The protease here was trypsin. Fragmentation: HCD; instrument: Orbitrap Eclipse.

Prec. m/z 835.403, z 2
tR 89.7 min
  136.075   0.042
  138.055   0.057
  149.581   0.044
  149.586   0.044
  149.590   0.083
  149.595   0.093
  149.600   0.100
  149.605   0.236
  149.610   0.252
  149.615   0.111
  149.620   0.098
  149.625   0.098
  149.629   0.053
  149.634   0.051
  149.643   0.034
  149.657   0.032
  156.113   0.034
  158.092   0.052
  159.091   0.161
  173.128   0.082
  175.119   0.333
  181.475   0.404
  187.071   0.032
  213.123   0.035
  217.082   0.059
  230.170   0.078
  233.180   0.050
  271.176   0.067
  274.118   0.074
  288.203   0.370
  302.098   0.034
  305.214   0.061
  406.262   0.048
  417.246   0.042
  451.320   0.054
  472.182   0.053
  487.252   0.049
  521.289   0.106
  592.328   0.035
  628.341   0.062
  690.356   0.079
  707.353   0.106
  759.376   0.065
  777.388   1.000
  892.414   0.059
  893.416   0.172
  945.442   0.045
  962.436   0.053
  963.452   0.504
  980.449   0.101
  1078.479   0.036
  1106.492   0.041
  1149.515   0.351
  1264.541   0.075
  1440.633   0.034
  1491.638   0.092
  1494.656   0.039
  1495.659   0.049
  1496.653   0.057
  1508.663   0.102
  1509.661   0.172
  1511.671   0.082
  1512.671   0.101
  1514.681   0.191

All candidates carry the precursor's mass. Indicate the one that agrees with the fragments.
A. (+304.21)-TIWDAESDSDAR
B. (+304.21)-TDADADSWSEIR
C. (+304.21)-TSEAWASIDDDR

Select B ((+304.21)-TDADADSWSEIR).

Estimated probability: 99%
Peak labels: 158.092 [y1-NH3], 159.091 [imm. W], 175.119 [y1], 187.071 [internal-DA], 217.082 [internal-SE], 271.176 [y2-NH3], 274.118 [internal-SW], 288.203 [y2], 302.098 [internal-DAD], 305.214 [cleaved tag], 406.262 [b1], 417.246 [y3], 487.252 [y4-NH3], 521.289 [b2], 592.328 [b3], 690.356 [y5], 707.353 [b4], 759.376 [y6-H2O], 777.388 [y6], 892.414 [y7], 893.416 [b6], 945.442 [y8-H2O], 962.436 [b7-H2O], 963.452 [y8], 980.449 [b7], 1078.479 [y9], 1149.515 [y10], 1264.541 [y11]